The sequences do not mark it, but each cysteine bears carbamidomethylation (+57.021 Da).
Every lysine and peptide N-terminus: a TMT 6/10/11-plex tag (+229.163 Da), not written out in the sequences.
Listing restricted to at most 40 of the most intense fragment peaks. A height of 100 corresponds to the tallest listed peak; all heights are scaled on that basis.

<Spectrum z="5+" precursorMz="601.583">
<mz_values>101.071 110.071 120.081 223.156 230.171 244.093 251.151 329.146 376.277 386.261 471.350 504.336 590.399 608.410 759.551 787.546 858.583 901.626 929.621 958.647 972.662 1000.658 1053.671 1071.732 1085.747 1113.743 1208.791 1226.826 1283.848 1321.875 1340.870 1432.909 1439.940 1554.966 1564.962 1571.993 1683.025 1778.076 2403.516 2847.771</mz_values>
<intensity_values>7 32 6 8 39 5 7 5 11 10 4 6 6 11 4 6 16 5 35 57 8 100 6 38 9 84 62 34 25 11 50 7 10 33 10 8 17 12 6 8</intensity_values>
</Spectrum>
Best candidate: SKLAAAILGGVDQIHIKPGAK (confidence 0.99)
Chemical formula: C126[13C]16H243N31[15N]4O34 | Calculated mass: 3002.8780 Da | Share of listed intensity explained: 95% | Cleavages seen: 17 of 20 | Protein: rRNA 2'-O-methyltransferase fibrillarin (FBL, P22087) | Position in protein: 142-162 | Organism: Homo sapiens | Residues the ladder does not order: S1-L3, G19-A20
Peak assignments: 376.28 (y1), 504.34 (y3), 958.65 (y5), 1071.73 (y6), 1208.79 (y7), 1321.88 (y8), 1564.96 (y10), 1778.08 (y13), 787.55 (b3), 858.58 (b4), 929.62 (b5), 1000.66 (b6), 1113.74 (b7), 1226.83 (b8), 1283.85 (b9), 1340.87 (b10), 1439.94 (b11), 1554.97 (b12), 1683.03 (b13), 2403.52 (b17), 1432.91 (y9-NH3), 759.55 (a3), 901.63 (a5), 972.66 (a6), 1085.75 (a7), 223.16 (internal IH-CO), 244.09 (internal DQ), 251.15 (internal IH), 329.15 (internal GGVD), 471.35 (internal KL), 608.41 (internal HIK), 101.07 (immonium Q), 110.07 (immonium H), 230.17 (whole tag)

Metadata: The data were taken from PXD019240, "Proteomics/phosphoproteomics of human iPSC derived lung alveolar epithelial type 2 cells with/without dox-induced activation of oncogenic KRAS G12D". This sample is of Homo sapiens origin. The sample: strain: iPSC line with NKX2-1 GFP and SFTPC tdTomato reporters; material: iPSC-derived alveolar epithelial type 2 cells; genotype: doxycycline-inducible KRAS G12D in AAVS1; extract: whole proteome; tmt mix: doxycycline vs vehicle. Proteolysis was carried out with trypsin. MS/MS acquired on Q Exactive HF-X. These are deconvoluted peaks, so an ion of higher charge, the precursor included, can appear at its 1+ m/z.